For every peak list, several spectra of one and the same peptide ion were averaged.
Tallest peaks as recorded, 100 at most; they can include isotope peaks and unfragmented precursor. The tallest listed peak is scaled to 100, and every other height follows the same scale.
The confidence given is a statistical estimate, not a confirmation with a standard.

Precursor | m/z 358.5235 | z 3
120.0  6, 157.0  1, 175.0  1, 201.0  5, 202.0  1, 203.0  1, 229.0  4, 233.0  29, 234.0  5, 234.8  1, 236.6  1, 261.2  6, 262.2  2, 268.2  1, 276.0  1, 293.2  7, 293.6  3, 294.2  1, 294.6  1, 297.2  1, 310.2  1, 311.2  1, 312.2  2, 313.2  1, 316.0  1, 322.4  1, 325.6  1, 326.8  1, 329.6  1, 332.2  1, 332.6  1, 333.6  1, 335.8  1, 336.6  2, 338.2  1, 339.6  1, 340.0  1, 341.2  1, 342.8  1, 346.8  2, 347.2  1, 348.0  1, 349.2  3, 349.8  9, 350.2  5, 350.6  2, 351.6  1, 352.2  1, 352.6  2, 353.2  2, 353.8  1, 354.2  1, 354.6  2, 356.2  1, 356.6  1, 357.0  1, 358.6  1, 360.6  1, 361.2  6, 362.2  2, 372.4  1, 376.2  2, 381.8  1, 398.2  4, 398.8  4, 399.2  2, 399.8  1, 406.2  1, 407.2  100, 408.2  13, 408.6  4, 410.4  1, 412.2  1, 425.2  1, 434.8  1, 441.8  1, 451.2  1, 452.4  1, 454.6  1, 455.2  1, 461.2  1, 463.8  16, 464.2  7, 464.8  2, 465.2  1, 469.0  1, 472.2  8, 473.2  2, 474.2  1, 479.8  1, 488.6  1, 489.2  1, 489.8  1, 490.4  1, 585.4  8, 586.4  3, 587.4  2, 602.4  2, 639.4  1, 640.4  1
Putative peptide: FIDILC[Carbamidomethyl]HR
Estimated confidence: confident, 99%
Mods: carbamidomethylation on C6 | Formula: C48H76N14O12S | Calculated monoisotopic mass: 1072.5488 Da | Matched intensity: 53% | Residues whose order the peaks leave open: C6-R8
Labelled peaks: a2 at 233.0 | b2 at 261.2 | y5^2+ at 349.8 | y6^2+ at 407.2 | y7^2+ at 463.8 | y3 at 472.2 | y3 M+1 at 473.2 | y4 at 585.4 | y4 M+1 at 586.4

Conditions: Material from Danio rerio was analysed. Tandem mass spectra were obtained by CID. Fragment masses are of low resolution, good to about 0.5 m/z.